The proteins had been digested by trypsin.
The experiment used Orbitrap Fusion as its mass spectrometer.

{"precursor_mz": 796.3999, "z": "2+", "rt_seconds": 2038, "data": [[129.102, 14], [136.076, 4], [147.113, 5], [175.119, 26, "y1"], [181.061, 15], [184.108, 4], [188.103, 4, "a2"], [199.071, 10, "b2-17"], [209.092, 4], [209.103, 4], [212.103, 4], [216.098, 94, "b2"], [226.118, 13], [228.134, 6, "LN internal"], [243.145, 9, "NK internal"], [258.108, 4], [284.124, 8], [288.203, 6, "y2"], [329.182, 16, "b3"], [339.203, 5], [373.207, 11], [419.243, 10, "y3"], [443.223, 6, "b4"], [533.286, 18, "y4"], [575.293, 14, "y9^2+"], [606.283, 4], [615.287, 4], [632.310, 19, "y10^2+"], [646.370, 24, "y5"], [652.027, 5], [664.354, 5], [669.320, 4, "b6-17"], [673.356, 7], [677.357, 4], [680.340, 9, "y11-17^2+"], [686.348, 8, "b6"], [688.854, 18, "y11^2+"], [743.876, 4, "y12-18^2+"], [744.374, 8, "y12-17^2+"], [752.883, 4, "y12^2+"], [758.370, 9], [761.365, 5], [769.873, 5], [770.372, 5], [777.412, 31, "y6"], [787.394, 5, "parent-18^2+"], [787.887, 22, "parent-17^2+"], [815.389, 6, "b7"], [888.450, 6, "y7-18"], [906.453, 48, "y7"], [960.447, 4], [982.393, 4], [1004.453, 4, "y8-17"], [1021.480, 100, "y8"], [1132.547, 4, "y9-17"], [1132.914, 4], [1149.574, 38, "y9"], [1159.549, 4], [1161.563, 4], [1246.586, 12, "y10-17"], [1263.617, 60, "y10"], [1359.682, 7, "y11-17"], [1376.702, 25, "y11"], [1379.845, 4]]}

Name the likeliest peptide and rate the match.
  SQLNKDEMLNMIR [high]